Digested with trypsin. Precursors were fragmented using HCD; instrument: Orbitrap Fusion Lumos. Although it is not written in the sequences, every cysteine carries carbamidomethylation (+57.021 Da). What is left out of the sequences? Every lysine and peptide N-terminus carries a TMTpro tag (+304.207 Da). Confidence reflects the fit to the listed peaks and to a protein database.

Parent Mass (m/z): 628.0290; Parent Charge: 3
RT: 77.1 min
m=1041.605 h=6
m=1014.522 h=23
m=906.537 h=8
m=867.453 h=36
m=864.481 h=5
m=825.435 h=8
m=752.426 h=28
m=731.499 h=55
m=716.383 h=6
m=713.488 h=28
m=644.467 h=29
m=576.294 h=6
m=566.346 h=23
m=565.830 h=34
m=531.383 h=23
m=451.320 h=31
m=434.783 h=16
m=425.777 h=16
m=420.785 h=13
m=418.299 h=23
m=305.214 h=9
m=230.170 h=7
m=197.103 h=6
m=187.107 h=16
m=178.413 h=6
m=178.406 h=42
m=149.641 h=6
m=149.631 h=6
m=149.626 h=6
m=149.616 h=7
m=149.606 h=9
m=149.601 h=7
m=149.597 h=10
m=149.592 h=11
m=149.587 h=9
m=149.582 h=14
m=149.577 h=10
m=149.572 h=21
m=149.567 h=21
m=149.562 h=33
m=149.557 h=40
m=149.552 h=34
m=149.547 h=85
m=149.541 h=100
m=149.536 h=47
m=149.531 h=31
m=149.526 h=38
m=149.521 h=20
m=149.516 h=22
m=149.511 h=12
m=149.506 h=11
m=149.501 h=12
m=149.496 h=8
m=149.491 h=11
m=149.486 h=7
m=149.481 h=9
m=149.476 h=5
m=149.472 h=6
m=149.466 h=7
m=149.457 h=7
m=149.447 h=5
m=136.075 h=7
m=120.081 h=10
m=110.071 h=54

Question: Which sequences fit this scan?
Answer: ILLSHFN[Deamidated]WDK
Conf.: almost certain, 99%

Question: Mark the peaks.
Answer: Imm-H at 110.071; Imm-F at 120.081; cleaved tag at 305.214; b1 at 418.299; b5-H2O^2 at 425.777; b5^2 at 434.783; y1 at 451.320; b2 at 531.383; b7^2 at 565.830; y2 at 566.346; y6^2 at 576.294; b3 at 644.467; b4-H2O at 713.488; b9^2 at 716.383; b4 at 731.499; y3 at 752.426; y4 at 867.453; y5 at 1014.522

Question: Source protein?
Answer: E3 ubiquitin-protein ligase ARIH1 (ARIH1, Q9Y4X5), residues 133 to 142.

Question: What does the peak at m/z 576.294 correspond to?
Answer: That peak, m/z 576.294, is y6^2: the last 6 residues (HFNWDK), charge 2+.

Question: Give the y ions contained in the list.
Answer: y1, y2, y3, y4, y5 and y6.

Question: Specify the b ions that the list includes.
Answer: b1, b2, b3, b4, b5, b7 and b9.